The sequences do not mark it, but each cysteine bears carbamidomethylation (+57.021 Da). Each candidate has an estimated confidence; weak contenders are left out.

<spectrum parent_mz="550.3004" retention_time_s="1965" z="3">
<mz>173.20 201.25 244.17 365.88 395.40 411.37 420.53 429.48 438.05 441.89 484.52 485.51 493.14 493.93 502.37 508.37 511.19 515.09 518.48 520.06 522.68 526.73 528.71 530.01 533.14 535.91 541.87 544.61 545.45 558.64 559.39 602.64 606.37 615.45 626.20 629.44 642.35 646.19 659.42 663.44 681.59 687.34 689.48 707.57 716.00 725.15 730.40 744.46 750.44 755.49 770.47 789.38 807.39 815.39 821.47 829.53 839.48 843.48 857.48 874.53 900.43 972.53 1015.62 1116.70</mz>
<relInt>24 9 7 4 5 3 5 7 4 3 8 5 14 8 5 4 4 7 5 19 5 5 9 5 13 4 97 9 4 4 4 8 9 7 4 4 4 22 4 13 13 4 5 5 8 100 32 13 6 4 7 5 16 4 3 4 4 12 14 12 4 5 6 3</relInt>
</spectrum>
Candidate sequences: {"TVSASSTGDLPKTKTR": "99%"}
Calculated mass: 1647.8792 Da
Precursor mass error: +0.1 ppm
Cleavages seen: 9 of 15
Protein match: non-specific serine/threonine protein kinase (SRPK2, A0A6J0TZ82)
Position in protein: 550-565
Species: Pogona vitticeps
Interpreted peaks: 725.15: y14 2+, 730.40: y6, 173.20: a2, 646.19: y12 2+, 681.59: y13 2+, 533.14: b6, 843.48: y7, 544.61: precursor-H2O 3+, 606.37: a7, 201.25: b2, 602.64: y11 2+, 716.00: y14-H2O 2+, 1015.62: y9, 687.34: b14 2+, 508.37: y9 2+, 1116.70: y10

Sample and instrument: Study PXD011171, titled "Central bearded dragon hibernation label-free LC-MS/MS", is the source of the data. Species sampled: Pogona vitticeps. The study profiles transcriptome and proteome changes across the hibernation season in a reptile, the central bearded dragon. Brain, heart and skeletal muscle were taken from three male animals per time point; proteomics compared late hibernation with 2 months post-arousal using label-free quantification. The proteins underwent trypsin digestion. What were the spectra measured on? Orbitrap Fusion Lumos. Low-resolution MS/MS; allow 0.5 m/z on fragment masses.